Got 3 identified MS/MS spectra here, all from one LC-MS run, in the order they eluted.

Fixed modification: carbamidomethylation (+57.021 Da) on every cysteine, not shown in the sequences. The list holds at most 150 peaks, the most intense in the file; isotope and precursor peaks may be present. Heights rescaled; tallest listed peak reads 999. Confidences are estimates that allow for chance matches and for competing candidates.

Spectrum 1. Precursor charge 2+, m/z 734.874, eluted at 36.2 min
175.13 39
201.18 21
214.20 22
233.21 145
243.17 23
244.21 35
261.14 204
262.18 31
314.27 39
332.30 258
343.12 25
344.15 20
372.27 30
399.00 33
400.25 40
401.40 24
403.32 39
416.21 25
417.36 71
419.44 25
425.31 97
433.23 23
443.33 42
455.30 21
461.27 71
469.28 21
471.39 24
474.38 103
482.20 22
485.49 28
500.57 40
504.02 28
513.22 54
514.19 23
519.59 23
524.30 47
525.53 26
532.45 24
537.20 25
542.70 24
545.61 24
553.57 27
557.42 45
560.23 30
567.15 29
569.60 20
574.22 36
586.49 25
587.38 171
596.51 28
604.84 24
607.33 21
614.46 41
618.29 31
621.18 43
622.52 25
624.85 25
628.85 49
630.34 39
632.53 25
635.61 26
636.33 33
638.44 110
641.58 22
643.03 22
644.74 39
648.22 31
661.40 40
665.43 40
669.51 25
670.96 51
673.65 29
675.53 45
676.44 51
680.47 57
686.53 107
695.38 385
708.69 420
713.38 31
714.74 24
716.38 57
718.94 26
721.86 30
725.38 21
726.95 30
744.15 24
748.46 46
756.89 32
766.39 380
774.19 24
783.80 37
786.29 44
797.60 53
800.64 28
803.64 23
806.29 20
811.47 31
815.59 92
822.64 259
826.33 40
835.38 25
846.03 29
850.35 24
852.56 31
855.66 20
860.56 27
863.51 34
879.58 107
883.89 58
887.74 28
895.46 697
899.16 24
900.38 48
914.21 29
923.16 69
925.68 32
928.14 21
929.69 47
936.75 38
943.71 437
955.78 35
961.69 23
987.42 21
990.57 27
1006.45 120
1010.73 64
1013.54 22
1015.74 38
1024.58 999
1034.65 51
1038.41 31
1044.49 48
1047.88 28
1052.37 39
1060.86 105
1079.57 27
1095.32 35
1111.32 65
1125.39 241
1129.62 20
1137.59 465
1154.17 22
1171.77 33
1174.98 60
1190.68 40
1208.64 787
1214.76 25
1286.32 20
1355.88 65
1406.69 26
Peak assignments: y9 (1024.58), y11 (1208.64), y8 (895.46), y10 (1137.59), y6 (695.38), y7 (766.39), b3 (332.30), b2 (261.14), a2 (233.21), y9-H2O (1006.45), y5 (638.44), y3 (425.31), a4 (417.36), b10 (1044.49), y4 (524.30), y1 (175.13), b3-H2O (314.27), b2-H2O (243.17)
Interpretation: LFALEEAGNVYSR [near certain]
Stretches of unproven order: L1-F2, Y11-S12

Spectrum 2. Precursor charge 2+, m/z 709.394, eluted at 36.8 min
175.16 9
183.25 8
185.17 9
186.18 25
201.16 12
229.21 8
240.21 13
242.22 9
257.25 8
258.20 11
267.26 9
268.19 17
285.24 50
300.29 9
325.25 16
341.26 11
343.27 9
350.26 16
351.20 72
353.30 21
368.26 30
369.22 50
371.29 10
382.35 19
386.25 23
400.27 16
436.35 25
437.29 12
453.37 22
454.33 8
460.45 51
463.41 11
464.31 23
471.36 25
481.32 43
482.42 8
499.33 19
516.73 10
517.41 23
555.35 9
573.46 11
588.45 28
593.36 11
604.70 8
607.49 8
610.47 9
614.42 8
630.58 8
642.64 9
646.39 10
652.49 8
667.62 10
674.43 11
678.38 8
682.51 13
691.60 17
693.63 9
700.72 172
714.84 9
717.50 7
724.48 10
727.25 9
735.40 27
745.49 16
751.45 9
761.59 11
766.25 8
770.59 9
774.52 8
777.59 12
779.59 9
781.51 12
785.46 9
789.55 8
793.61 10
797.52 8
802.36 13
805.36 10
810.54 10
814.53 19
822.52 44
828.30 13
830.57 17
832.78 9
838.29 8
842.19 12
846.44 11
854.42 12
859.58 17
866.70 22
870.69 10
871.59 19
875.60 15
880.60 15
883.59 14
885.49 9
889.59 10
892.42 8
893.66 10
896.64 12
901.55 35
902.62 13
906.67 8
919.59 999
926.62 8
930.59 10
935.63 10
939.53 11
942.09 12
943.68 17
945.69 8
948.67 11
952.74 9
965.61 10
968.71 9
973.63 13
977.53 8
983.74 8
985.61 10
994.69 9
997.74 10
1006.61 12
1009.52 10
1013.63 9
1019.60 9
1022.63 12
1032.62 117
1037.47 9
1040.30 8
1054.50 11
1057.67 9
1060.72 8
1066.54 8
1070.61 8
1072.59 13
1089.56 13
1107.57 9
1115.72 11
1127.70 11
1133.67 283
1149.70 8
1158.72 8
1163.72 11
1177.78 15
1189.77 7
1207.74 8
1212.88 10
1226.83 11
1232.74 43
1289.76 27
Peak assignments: y9 (919.59), y11 (1133.67), parent-H2O++ (700.72), y10 (1032.62), b3 (285.24), b4-NH3 (369.22), y8 (822.52), b5-H2O (481.32), y12 (1232.74), b4-H2O (368.26), y6 (588.45), y13 (1289.76), y7 (735.40), a5 (471.36), b2 (186.18), y5 (517.41), b4 (386.25), b5-H2O iso1 (482.42)
Interpretation: QGVTLPSFAGLTAR [near certain]
Stretches of unproven order: G10-R14

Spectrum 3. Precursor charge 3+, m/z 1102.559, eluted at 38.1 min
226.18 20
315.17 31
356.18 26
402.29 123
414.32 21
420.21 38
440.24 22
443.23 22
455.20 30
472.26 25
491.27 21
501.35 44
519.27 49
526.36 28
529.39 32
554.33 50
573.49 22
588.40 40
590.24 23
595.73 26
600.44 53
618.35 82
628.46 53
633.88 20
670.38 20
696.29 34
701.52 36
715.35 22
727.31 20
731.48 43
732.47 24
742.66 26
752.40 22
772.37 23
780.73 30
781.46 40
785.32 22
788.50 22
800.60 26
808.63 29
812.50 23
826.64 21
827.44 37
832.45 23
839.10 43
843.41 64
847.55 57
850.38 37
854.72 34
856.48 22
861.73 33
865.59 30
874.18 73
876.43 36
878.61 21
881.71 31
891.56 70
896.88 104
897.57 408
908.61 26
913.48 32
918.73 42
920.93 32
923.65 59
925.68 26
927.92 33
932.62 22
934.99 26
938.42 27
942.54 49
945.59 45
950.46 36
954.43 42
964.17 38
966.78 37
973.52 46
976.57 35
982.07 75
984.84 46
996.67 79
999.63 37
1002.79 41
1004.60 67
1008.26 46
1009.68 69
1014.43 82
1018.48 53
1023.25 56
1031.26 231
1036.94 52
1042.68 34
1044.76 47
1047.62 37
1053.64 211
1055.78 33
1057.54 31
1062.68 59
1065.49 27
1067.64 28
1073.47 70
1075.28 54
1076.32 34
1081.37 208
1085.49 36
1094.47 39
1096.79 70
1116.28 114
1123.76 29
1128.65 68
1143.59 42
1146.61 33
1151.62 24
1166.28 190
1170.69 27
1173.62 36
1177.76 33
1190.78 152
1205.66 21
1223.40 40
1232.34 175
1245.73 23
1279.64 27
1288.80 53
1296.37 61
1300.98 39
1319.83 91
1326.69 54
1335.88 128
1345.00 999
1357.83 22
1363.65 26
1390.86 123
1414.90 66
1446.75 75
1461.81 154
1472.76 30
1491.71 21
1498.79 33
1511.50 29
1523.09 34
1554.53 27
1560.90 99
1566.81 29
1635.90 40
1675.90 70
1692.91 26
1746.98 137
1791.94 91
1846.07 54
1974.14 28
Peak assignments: y27++ (1345.00), y9 (897.57), y21++ (1031.26), y11 (1053.64), y25++ (1232.34), y15 (1461.81), y12 (1190.78), y18 (1746.98), y27-H2O++ (1335.88), y4 (402.29), y14 (1390.86), y23++ (1116.28), y27+++ (896.88), y16 (1560.90), y13 (1319.83), b7 (618.35), y10 (996.67), y29++ (1446.75), y17 (1675.90), b9 (843.41), y26++ (1296.37), y19 (1846.07), y6 (588.40), y7 (701.52), b12 (1146.61), b11-H2O (1057.54), y20 (1974.14), y8 (800.60), b13 (1245.73), b8 (715.35), b5 (414.32)
Interpretation: VVSGAGM(ox)PQMTAVSQVADVAAEHGVPVIADGGIR [near certain]
Stretches of unproven order: V1-A5, G6-M7, M10-T11, A29-D30, G31-R34

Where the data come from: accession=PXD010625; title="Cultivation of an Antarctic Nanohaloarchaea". Sample details: run type: fraction series; organism: Candidatus Nanohaloarchaeum antarcticus with Halorubrum lacusprofundi (enrichment co-culture); material: cells (whole cell protein extract); extract: SDS-PAGE gel slice, in-gel trypsin digest; fraction: gel slice 52-95 kDa. The digestion used trypsin. Which instrument? Orbitrap Fusion Lumos. Expect fragment mass errors of up to 0.5 m/z.